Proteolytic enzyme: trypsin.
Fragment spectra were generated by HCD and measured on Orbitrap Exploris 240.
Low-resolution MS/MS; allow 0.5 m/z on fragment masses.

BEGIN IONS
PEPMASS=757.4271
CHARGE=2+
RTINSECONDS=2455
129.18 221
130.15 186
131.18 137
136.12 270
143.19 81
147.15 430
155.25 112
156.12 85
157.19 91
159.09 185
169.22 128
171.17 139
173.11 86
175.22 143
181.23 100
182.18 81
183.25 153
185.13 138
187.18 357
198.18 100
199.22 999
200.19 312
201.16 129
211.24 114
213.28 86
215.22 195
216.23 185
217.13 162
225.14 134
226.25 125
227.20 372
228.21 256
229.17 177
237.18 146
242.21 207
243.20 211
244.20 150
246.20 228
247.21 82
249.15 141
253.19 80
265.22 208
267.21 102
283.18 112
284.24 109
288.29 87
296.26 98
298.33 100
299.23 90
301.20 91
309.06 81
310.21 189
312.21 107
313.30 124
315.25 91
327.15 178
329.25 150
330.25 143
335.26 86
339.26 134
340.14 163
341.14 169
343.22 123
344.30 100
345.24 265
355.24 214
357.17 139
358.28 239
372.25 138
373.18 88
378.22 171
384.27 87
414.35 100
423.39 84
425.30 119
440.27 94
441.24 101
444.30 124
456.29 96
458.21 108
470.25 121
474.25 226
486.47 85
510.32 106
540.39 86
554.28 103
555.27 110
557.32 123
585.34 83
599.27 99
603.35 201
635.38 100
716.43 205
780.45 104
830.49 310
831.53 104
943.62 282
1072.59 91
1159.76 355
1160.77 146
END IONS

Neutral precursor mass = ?
The value is 1512.840 Da, the product of (m/z − 1.00728) and 2.

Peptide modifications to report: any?
None to report.

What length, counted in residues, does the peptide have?
13 amino acid residues.

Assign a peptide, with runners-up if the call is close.
LLQSELNIEEVVK, 99%

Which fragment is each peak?
  147.15 y1
  199.22 a2
  227.20 b2
  246.20 y2
  345.24 y3
  355.24 b3
  425.30 b4-NH3
  456.29 y4-H2O
  474.25 y4
  554.28 b5-NH3
  585.34 y5-H2O
  603.35 y5
  716.43 y6
  780.45 b7-H2O
  830.49 y7
  831.53 y7 13C
  943.62 y8
  1072.59 y9
  1159.76 y10
  1160.77 y10 13C

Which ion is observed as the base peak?
The peak at m/z 199.22 belongs to a2, i.e. the first 2 residues (LL), charge 1+, minus CO.

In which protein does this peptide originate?
Protein MIX23 (725961, A0A7M7G8A2), residues 109 to 121.